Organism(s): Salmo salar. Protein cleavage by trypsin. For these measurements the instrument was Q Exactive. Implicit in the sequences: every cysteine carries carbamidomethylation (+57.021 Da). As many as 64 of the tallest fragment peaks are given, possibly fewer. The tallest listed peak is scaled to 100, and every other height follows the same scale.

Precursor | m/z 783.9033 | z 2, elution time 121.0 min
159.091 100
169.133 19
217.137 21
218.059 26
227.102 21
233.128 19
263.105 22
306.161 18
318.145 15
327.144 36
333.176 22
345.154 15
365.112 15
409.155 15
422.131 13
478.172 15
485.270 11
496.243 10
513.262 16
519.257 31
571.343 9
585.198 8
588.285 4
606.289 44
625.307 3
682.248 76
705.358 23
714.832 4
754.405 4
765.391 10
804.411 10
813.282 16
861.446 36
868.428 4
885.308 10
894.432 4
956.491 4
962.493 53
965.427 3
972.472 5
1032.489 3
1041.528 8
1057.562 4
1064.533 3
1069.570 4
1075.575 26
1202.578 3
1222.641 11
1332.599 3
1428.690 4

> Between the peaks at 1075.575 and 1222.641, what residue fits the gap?
A residue mass of 147.068, that of phenylalanine (F), matches the observed gap of 147.066.

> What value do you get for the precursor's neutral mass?
The neutral mass is 1565.792 Da, from (m/z − 1.00728) × 2.

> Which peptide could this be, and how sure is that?
1. GTWFLTGVVSWGEK (0.99)

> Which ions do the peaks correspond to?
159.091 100 immonium W
169.133 19 n/a
217.137 21 n/a
218.059 26 n/a
227.102 21 n/a
233.128 19 n/a
263.105 22 n/a
306.161 18 n/a
318.145 15 n/a
327.144 36 b(3)-H2O
333.176 22 y(3)
345.154 15 b(3)
365.112 15 n/a
409.155 15 n/a
422.131 13 n/a
478.172 15 n/a
485.270 11 n/a
496.243 10 n/a
513.262 16 n/a
519.257 31 y(4)
571.343 9 n/a
585.198 8 n/a
588.285 4 y(5)-H2O
606.289 44 y(5)
625.307 3 n/a
682.248 76 n/a
705.358 23 y(6)
714.832 4 n/a
754.405 4 n/a
765.391 10 n/a
804.411 10 y(7)
813.282 16 n/a
861.446 36 y(8)
868.428 4 n/a
885.308 10 n/a
894.432 4 n/a
956.491 4 n/a
962.493 53 y(9)
965.427 3 n/a
972.472 5 n/a
1032.489 3 n/a
1041.528 8 n/a
1057.562 4 y(10)-H2O
1064.533 3 n/a
1069.570 4 n/a
1075.575 26 y(10)
1202.578 3 n/a
1222.641 11 y(11)
1332.599 3 n/a
1428.690 4 n/a

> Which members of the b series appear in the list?
b3.

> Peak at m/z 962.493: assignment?
m/z 962.493 is due to y(9), that is, the last 9 residues (TGVVSWGEK), charge 1+.

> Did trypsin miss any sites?
No, none.

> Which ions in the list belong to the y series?
y3, y4, y5, y6, y7, y8, y9, y10 and y11.